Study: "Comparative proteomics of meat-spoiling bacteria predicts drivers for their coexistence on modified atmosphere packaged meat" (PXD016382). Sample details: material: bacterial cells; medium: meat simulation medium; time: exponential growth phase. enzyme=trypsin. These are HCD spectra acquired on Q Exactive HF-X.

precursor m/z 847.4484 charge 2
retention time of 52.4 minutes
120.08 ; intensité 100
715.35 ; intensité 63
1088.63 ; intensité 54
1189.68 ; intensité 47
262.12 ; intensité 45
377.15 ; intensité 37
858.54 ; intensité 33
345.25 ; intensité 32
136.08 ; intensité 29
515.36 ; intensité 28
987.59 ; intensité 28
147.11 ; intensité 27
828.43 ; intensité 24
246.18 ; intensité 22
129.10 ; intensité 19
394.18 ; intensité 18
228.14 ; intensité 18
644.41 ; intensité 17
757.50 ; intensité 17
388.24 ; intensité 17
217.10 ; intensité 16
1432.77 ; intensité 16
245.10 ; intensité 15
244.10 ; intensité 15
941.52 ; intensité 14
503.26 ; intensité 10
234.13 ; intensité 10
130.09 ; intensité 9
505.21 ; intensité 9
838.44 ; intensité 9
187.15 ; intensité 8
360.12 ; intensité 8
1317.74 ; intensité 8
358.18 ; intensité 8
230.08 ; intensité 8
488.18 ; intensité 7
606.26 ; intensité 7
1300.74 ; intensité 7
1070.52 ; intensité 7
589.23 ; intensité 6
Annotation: 147.11 = y1 +K | 246.18 = y2 +V | 345.25 = y3 +V | 515.36 = y5 +GI | 644.41 = y6 +E | 757.50 = y7 +L | 858.54 = y8 +T | 987.59 = y9 +E | 1088.63 = y10 +T | 1189.68 = y11 +T | 1317.74 = y12 +Q | 1432.77 = y13 +D | 262.12 = b2 +FN | 377.15 = b3 +D | 505.21 = b4 +Q | 606.26 = b5 +T | 129.10 = y1-H2O | 130.09 = y1-NH3 | 245.10 = b2-NH3 | 360.12 = b3-NH3 | 488.18 = b4-NH3 | 589.23 = b5-NH3 | 234.13 = a2 | 838.44 = precursor-H2O++ | 230.08 = int(ND) | 244.10 = int(DQ) | 120.08 = F immonium
Plausible peptides:
  FNDQTTETLEGIVVK	99%
PTMs: none
Calculated mass: 1692.8570 Da
Mass error: +14.9 ppm
Explained intensity: 73%
Bond coverage: 12 of 14
Taxon: Carnobacterium divergens
Neutral mass: 1692.882 Da
Residues whose order the peaks leave open: F1-N2, G11-I12
Likely also present: GALKEEANAEGYESFIIPDDVGGR (3+, m/z 846.42): 388.24 = y4 | 503.26 = y5 | 715.35 = y7 | 828.43 = y8 | 941.52 = y9 | 1070.52 = b11